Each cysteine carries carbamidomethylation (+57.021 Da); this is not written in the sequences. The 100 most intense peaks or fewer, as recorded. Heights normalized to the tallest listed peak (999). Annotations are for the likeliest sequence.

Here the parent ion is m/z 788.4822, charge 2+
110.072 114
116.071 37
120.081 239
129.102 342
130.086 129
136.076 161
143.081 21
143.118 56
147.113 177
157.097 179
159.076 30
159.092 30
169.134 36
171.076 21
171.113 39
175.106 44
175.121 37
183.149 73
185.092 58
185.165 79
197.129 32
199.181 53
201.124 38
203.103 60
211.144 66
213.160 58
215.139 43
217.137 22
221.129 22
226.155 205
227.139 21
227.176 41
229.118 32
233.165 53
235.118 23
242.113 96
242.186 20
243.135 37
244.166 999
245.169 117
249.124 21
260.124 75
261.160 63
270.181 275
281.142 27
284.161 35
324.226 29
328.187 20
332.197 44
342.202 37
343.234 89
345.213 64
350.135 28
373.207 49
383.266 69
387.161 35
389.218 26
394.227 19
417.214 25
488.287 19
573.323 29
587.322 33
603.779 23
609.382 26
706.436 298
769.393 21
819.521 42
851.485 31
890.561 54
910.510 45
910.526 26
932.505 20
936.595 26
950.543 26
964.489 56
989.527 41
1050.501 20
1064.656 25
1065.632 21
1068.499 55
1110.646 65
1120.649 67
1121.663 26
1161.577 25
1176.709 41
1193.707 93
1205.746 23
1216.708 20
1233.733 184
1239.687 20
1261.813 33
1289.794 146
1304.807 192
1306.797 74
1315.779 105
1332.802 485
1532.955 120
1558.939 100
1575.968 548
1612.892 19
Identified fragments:
147.113 y1 +K
244.166 y2 +P
343.234 y3 +V
936.595 y8
1064.656 y9 +Q
1193.707 y10 +E
1306.797 y11 +I
157.097 b1 +(carb)-L
270.181 b2 +L
383.266 b3 +I
910.510 b7
1120.649 b9 +PL
1233.733 b10 +L
1332.802 b11 +V
130.086 y1-NH3
226.155 y2-H2O
227.139 y2-NH3
1216.708 b10-NH3
1315.779 b11-NH3
129.102 a1
242.186 a2
1304.807 a11
1575.968 prec
169.134 internal VP-CO
183.149 internal PL-CO
185.165 internal LV-CO
197.129 internal VP
199.181 internal LI-CO
211.144 internal PL
213.160 internal LV
215.139 internal IE-CO
227.176 internal LI
243.135 internal IE
324.226 internal PLL
245.169 y2 isotope
Proposed sequence: (carb)-LLIEQNRPLLVPK
Conf.: 0.90
PTMs: carbamylation on the N-terminus; Chemical formula: C72H126N20O19; Theoretical neutral mass: 1574.9508 Da; Taxon: Nematostella vectensis; Neutral mass: 1574.950 Da; Order taken from the database: N6-R7, P8-L9

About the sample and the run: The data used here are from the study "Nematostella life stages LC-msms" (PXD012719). The sample comes from Nematostella vectensis. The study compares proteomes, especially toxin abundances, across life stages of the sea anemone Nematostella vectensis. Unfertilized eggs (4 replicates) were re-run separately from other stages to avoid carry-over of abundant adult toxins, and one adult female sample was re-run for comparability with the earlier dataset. The digesting enzyme was trypsin. The mass spectrometer used for acquisition was Q Exactive. Where isotope peaks gave a fragment's charge, it was converted to its singly charged m/z.